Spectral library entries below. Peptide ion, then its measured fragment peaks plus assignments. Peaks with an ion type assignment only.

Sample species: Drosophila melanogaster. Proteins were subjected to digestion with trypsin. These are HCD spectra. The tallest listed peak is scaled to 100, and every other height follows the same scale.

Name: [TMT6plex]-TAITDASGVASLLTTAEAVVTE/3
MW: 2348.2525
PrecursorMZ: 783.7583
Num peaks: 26
148.061 35 y1
171.113 8 VA internal
173.093 13 TA internal
173.129 10 SL-28 internal
185.092 7 TT-18 internal
201.124 15 SL internal
203.103 8 TT internal
230.171 24 intact tag
231.098 13 y2-18
249.109 46 y2
272.125 8 AEA internal
302.136 7 TAE internal
330.167 7 y3-18
373.172 9 TAEA internal
402.256 14 b2
515.341 22 b3
616.388 14 b4
731.416 49 b5
802.453 23 b6
889.484 21 b7
928.504 8 b8-18
946.508 100 b8
1045.574 17 b9
1116.608 12 b10
1185.634 27 b11-18
1203.646 11 b11
How sure: 0.99

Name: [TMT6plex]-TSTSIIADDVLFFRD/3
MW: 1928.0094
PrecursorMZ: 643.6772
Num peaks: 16
112.087 6 R-17 immonium
120.081 100 F immonium
230.170 55 intact tag
273.120 7 y2-17
302.099 9 ADD internal
437.215 6 y3
519.300 10 b3
578.338 8 a4
584.285 14 y4
588.321 21 b4-18
606.332 49 b4
691.422 12 a5
697.368 11 y5
719.416 33 b5
796.436 7 y6
911.464 6 y7
How sure: 0.99